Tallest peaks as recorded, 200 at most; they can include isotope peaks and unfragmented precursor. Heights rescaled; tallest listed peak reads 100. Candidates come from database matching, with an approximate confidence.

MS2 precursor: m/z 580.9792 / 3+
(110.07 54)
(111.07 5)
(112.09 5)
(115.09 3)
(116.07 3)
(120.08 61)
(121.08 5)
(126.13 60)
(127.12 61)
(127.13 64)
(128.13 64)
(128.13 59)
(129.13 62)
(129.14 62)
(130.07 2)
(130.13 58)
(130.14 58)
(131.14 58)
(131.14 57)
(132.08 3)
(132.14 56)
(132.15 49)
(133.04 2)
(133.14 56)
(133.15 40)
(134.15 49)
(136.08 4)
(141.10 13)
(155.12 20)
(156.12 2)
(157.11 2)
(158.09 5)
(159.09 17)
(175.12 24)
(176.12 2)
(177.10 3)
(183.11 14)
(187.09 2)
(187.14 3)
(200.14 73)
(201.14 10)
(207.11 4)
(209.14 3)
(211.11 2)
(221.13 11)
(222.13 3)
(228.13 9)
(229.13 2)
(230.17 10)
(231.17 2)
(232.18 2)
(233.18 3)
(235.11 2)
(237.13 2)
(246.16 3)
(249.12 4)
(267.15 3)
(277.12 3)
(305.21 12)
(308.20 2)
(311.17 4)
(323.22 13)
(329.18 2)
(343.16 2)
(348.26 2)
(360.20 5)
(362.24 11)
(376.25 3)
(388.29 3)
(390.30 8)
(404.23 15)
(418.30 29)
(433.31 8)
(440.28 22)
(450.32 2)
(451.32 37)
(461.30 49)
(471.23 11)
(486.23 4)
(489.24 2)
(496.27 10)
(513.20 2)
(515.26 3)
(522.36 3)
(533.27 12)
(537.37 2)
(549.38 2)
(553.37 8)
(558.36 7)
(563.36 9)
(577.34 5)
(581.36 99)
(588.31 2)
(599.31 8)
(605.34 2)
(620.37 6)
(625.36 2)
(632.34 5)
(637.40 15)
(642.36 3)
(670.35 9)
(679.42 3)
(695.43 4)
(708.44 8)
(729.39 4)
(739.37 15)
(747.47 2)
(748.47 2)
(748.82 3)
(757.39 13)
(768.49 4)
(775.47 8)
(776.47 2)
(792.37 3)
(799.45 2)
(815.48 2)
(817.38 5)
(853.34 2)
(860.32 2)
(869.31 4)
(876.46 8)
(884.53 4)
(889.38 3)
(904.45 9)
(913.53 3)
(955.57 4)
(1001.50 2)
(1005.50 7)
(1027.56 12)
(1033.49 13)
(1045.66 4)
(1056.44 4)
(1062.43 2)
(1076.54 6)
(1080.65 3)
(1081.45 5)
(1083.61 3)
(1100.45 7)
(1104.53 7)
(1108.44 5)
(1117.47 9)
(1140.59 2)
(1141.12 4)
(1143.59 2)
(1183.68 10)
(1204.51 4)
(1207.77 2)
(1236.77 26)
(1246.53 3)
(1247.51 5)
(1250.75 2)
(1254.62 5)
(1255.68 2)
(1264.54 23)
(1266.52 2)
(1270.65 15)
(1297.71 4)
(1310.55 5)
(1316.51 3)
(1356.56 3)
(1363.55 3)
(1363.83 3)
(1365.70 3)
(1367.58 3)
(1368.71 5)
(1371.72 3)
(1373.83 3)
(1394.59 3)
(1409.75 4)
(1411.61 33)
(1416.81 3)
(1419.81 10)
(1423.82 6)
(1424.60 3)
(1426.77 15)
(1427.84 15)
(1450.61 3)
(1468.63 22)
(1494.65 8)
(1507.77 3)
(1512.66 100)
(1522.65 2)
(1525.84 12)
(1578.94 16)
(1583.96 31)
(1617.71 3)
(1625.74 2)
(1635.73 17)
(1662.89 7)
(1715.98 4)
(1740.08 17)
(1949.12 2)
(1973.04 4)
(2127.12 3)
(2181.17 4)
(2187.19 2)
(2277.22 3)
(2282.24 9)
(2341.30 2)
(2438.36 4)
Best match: REEALASFEAWK(+304.21), probability 98%
Modifications: a TMTpro tag on K12
Molecular formula: C73[13C]7H122N18[15N]2O23
Monoisotopic mass: 1739.9167 Da
Intensity explained: 48%
Neutral mass: 1739.916 Da
Order not shown by the fragments: R1-A4
Labelled peaks: tag reporter at 127.13, tag reporter at 128.13, tag reporter at 129.13, tag reporter at 129.14, tag reporter at 127.12, imm F at 120.08, tag reporter at 126.13, tag reporter at 128.13, tag reporter at 130.14, tag reporter at 131.14, tag reporter at 130.13, tag reporter at 131.14, tag reporter at 133.14, tag reporter at 132.14, tag reporter at 132.15, tag reporter at 134.15, tag reporter at 133.15, y1 at 451.32, imm W at 159.09, b7-H2O at 739.37, y2 at 637.40, b7 at 757.39, b9 at 1033.49, intact tag at 305.21, b6 at 670.35, b8 at 904.45, a8 at 876.46, y3 at 708.44, y1-H2O at 433.31, b5 at 599.31, a9 at 1005.50, b10 at 1104.53, y2-NH3 at 620.37, a10 at 1076.54, imm F 13C at 121.08, imm R-NH3 at 112.09, a7 at 729.39, b4 at 486.23, a6 at 642.36, b4-NH3 2+ at 235.11

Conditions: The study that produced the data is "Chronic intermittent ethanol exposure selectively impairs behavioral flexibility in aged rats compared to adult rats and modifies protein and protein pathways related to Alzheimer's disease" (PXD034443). The biological material was derived from Rattus norvegicus. Sample details: material: hippocampus; time: young adult (8 weeks old at start); tmt mix: ethanol gavage and water gavage rats; fraction: 19. Proteins were subjected to digestion with trypsin. What were the spectra measured on? Q Exactive HF.